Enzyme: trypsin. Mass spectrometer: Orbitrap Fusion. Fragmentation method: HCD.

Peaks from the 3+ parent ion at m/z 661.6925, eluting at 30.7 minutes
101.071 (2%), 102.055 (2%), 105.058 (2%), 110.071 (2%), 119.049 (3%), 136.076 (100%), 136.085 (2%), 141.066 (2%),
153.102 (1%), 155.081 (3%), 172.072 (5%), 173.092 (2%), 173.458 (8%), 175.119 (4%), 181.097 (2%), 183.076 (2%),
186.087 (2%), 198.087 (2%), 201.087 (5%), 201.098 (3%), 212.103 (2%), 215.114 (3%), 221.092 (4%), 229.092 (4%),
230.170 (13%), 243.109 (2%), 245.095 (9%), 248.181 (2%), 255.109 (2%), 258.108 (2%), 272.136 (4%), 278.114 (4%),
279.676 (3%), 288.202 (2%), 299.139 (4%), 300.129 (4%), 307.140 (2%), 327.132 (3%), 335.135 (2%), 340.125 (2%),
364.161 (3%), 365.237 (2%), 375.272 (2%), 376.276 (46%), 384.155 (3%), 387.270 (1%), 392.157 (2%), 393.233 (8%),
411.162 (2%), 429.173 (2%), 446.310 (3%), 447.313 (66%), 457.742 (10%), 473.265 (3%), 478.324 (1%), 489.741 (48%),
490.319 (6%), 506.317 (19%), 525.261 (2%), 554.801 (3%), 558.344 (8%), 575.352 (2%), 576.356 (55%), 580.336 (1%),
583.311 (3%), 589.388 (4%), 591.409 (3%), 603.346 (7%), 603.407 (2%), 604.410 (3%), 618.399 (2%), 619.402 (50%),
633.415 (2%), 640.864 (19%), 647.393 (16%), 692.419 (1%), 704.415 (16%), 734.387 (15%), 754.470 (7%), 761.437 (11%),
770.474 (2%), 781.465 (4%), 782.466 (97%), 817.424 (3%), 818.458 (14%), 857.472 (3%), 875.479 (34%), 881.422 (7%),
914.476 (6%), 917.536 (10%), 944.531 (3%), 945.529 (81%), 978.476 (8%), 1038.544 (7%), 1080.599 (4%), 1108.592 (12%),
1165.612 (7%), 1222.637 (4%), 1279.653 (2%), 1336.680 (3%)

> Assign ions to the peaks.
- imm E, 102.055
- imm Y, 136.076
- int GGG, 172.072
- int AE-CO, 173.092
- int AE-H2O, 183.076
- int GGA, 186.087
- int AE, 201.087
- int YG, 221.092
- int GGGG, 229.092
- whole tag, 230.170
- int GGGA, 243.109
- int GAE, 258.108
- int YGG, 278.114
- y3-H2O++, 279.676
- int YY-CO, 299.139
- int YY, 327.132
- int YGGG, 335.135
- a1, 365.237
- y1, 376.276
- int YYG, 384.155
- b1, 393.233
- y2, 447.313
- a2, 478.324
- b2, 506.317
- y3-H2O, 558.344
- y3, 576.356
- a3, 591.409
- b3, 619.402
- y4, 647.393
- y5, 704.415
- a4, 754.470
- y6, 761.437
- b4, 782.466
- y7, 818.458
- y8-H2O, 857.472
- y8, 875.479
- a5, 917.536
- b5, 945.529
- y9, 1038.544
- a6, 1080.599
- b6, 1108.592
- b7, 1165.612
- b8, 1222.637
- b9, 1279.653
- b10, 1336.680

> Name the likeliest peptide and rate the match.
(tmt)-YLLYYYGGGGAEAK(tmt)
Certainty: 0.99
Could also be: none